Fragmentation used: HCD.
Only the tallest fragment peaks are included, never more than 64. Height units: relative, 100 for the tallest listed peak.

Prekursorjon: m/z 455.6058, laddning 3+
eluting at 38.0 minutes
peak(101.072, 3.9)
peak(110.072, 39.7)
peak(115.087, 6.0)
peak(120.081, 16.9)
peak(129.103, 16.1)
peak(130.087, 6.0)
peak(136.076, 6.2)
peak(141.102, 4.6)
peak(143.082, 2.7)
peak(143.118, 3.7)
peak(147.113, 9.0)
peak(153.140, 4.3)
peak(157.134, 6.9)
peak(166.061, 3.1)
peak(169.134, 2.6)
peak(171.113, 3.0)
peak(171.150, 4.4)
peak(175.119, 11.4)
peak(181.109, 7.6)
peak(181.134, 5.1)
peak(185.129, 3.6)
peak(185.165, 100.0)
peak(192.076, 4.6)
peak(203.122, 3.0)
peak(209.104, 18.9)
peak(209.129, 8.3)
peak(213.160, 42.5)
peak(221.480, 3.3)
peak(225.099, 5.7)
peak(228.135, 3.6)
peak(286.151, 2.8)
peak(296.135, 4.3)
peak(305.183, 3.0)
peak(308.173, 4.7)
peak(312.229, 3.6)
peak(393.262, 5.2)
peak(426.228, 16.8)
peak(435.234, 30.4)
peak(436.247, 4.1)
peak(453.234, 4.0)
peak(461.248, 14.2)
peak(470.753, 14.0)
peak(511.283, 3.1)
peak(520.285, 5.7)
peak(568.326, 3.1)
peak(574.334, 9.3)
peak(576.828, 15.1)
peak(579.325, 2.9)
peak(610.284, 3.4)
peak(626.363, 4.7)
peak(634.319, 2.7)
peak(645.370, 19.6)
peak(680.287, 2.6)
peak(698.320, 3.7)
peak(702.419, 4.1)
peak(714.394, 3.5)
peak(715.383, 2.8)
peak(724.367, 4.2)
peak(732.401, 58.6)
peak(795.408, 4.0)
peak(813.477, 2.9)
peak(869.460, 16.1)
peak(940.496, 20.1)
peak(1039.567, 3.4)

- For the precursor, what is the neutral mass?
  M = (m/z − 1.00728) × 3 = 1363.796 Da.

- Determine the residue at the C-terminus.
  Residue: arginine (R).

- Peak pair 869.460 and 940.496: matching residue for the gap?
  The match is alanine (A): gap 71.036, residue mass 71.037.

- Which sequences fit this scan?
  IVLVAHSALGTQR
Match confidence: high, 99%

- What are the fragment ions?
  101.072: Imm-Q
110.072: Imm-H
143.118: internal VA-CO
157.134: internal AL-CO
171.113: internal VA
175.119: y1
181.109: internal AH-CO
185.129: internal AL
185.165: a2
209.104: internal AH
213.160: b2
225.099: internal HS
286.151: y2-NH3
296.135: internal AHS
308.173: internal VAH
312.229: internal VLV
426.228: y8-H2O^2
435.234: y8^2
461.248: y4
470.753: y9^2
511.283: y10-H2O^2
520.285: y10^2
574.334: y5
576.828: y11^2
626.363: y12^2
645.370: y6
714.394: y7-H2O
732.401: y7
869.460: y8
940.496: y9
1039.567: y10

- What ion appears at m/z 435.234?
  Peak m/z 435.234 -> y8^2: the last 8 residues (HSALGTQR), charge 2+.

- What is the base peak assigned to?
  The signal at m/z 185.165 corresponds to a2, namely the first 2 residues (IV), charge 1+, minus CO.

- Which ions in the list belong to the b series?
  b2.

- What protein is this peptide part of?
  Aldo-keto reductase family 1 member C4 (AKR1C4, P17516), residues 211 to 223.